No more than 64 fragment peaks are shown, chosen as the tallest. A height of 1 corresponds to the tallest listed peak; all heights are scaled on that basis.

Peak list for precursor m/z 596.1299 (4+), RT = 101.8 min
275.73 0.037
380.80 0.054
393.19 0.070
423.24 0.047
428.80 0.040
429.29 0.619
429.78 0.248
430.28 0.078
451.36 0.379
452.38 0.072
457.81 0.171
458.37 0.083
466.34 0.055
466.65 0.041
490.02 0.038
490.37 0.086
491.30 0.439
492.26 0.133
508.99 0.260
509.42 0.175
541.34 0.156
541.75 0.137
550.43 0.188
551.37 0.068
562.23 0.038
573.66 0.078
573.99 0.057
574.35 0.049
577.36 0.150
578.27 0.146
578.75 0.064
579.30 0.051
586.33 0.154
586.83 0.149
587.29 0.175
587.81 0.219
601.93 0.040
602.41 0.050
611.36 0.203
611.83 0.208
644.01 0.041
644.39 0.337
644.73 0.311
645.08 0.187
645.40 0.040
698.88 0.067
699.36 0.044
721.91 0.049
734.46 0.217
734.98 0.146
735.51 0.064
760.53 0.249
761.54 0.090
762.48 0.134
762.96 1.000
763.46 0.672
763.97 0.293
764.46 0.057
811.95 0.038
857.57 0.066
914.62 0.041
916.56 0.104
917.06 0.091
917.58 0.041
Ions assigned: 762.96 = b9++, 429.29 = y5++, 451.36 = y1, 760.53 = y4, 734.46 = b8++, 550.43 = y2, 457.81 = y6++, 916.56 = b12++, 761.54 = y4 isotope, 452.38 = y1 isotope, 551.37 = y2 isotope, 857.57 = y5, 914.62 = y6
What it could be:
#1 (itraq8)-K(itraq8)QGTIFLAGPPLVK(itraq8) (90%)
PTMs: an iTRAQ 8-plex tag on the N-terminus, an iTRAQ 8-plex tag on K1 and an iTRAQ 8-plex tag on K14 | Theoretical neutral mass: 2380.4974 Da | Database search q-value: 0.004 | Source protein: Methylcrotonoyl-CoA carboxylase beta chain, mitochondrial (MCCC2, Q9HCC0)

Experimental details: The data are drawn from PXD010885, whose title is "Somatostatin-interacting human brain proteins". Organism of origin: Homo sapiens. The sample: material: brain frontal lobe extract; clinical group: non-dementia postmortem; extract: streptavidin affinity capture eluate with biotinylated somatostatin peptide baits; mixed baits: SST28, SST14, SST14Δ7–10 control. Proteins were proteolysed with trypsin. The instrument in this experiment was Orbitrap Fusion ETD; ions were fragmented by CID. Fragments were measured at unit resolution, so match them within 0.5 m/z.